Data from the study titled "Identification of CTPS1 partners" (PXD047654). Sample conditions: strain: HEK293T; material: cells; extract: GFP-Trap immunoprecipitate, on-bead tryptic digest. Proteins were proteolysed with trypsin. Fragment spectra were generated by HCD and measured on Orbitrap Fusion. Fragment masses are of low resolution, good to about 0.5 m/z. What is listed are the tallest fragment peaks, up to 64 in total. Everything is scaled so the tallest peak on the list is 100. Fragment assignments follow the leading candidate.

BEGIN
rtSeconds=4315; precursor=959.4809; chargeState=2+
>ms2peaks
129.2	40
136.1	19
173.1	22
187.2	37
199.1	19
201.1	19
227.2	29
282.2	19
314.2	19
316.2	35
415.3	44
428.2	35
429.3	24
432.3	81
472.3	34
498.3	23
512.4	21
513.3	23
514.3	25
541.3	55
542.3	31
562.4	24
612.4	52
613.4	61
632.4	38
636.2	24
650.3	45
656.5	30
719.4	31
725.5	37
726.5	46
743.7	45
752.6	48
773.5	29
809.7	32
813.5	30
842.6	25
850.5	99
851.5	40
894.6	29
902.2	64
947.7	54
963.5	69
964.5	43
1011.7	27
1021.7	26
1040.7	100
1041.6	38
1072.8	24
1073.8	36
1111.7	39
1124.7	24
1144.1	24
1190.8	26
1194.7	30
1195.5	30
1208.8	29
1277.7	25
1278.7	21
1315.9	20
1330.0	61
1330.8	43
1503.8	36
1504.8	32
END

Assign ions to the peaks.
432.3 is y4; 650.3 is y5; 850.5 is y7; 963.5 is y8; 1190.8 is y10; 1277.7 is y11; 1503.8 is y13; 752.6 is y13++; 187.2 is b2; 415.3 is b4; 512.4 is b5; 842.6 is b8; 129.2 is y1-H2O; 632.4 is y5-H2O; 282.2 is b3-H2O; 851.5 is y7 M+1; 964.5 is y8 M+1; 1278.7 is y11 M+1; 1504.8 is y13 M+1

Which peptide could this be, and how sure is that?
VSIDPESNIISIW(+31.99)NNGK (strong, 90%)

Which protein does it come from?
DNA topoisomerase 2-beta (TOP2B, Q02880), residues 128 to 144.

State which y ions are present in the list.
y4, y5, y7, y8, y10, y11 and y13.

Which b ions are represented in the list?
b2, b4, b5 and b8.